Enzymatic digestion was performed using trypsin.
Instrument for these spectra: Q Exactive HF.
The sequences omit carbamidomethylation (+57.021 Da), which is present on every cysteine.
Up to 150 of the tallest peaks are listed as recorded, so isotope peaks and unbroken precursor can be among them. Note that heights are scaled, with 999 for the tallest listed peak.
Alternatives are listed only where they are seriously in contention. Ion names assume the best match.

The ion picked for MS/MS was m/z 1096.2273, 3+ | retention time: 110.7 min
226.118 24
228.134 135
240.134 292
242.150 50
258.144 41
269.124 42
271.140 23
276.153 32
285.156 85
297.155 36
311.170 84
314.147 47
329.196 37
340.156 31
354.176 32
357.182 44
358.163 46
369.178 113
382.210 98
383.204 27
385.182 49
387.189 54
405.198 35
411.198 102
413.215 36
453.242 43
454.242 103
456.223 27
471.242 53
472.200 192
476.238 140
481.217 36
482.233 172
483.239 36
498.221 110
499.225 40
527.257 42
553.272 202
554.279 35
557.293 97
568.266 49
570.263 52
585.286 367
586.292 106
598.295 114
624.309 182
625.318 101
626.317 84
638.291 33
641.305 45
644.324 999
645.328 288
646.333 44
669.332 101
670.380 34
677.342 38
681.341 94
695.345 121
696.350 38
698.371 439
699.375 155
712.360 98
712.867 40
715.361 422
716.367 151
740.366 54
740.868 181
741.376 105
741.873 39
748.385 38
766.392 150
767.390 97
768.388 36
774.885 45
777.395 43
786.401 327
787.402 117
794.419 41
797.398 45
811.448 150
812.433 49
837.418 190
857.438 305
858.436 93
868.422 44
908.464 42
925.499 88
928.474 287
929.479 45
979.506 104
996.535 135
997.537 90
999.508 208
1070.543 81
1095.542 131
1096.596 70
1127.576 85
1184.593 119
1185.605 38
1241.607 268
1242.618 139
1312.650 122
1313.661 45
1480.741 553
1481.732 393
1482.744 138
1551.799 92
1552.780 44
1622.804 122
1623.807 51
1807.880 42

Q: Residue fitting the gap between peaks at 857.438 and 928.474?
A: Spacing 71.036 -> alanine (A), residue mass 71.037.

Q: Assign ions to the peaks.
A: {"228.13": "b2+", "240.13": "internal-AAP", "242.15": "internal-AAV", "258.14": "y2-H2O+", "271.14": "internal-GAAA", "276.15": "y2+", "285.16": "internal-AAAA", "297.16": "internal-PAAG", "311.17": "internal-AAPA", "314.15": "y6-NH3++", "340.16": "b3-NH3+", "354.18": "internal-PAAGG", "357.18": "b3+", "358.16": "internal-IED", "369.18": "internal-PAAE", "385.18": "y8-NH3++", "387.19": "y3-H2O+", "405.20": "y3+", "411.20": "internal-PAAGGG", "456.22": "y10-NH3++", "471.24": "internal-IEDL", "472.20": "b4+", "476.24": "y4+", "498.22": "internal-PAAEE", "499.23": "internal-PAAEE 13C", "527.26": "y12-NH3++", "557.29": "a5+", "568.27": "b5-NH3+", "585.29": "b5+", "586.29": "b5+ 13C", "644.32": "y6+", "645.33": "y6+ 13C", "646.33": "y6+ 13C2", "670.38": "a6+", "681.34": "b6-NH3+", "698.37": "b6+", "699.38": "b6+ 13C", "715.36": "y7+", "716.37": "y7+ 13C", "740.87": "y18++", "741.38": "y18++ 13C", "741.87": "y18++ 13C2", "786.40": "y8+", "787.40": "y8+ 13C", "794.42": "b7-NH3+", "811.45": "b7+", "857.44": "y9+", "858.44": "y9+ 13C", "908.46": "b8-NH3+", "925.50": "b8+", "928.47": "y10+", "929.48": "y10+ 13C", "979.51": "b9-NH3+", "996.54": "b9+", "997.54": "b9+ 13C", "999.51": "y11+", "1070.54": "y12+", "1127.58": "y13+", "1184.59": "y14+", "1185.61": "y14+ 13C", "1241.61": "y15+", "1242.62": "y15+ 13C", "1312.65": "y16+", "1313.66": "y16+ 13C", "1480.74": "y18+", "1481.73": "y18+ 13C", "1482.74": "y18+ 13C2", "1551.80": "y19+", "1622.80": "y20+", "1623.81": "y20+ 13C"}

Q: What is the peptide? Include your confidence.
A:
1. NIEDLILNAGGGGGAAAAVAAPAAGGGAAAAAAPAAEEK | 0.99

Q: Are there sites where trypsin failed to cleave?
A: None were missed.